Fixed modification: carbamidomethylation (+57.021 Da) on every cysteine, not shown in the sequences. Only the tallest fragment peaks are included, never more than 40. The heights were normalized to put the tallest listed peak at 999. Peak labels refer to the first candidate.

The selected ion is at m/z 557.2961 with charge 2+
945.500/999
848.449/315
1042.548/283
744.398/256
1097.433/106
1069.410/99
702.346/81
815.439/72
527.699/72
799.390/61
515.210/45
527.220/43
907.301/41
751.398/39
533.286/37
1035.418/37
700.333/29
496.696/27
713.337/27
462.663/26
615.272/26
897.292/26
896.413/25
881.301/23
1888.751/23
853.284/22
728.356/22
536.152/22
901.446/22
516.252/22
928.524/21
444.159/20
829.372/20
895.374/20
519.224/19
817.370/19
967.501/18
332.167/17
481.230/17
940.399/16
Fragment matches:
533.286: y(5)
751.398: y(7) +AF
848.449: y(8) +P
945.500: y(9) +P
1042.548: y(10) +P
967.501: b(10)
332.167: y(6)-NH3++
615.272: PPAFSD internal
Interpretation: APPPAFSDIAK
Confidence in the match: near certain, 99%
Modified residues: none
Chemical formula: C52H80N12O15
Error: -8.0 ppm
Matched intensity: 56%
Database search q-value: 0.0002
Species: Periconia digitata
Stretches of unproven order: A5-F6, S7-A10

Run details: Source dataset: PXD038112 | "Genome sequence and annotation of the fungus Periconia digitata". Species of origin: Periconia digitata. Sample conditions: strain: Y3 (CNCM I-4278); material: mycelium. Proteins were subjected to digestion with trypsin. The data come from timsTOF Pro.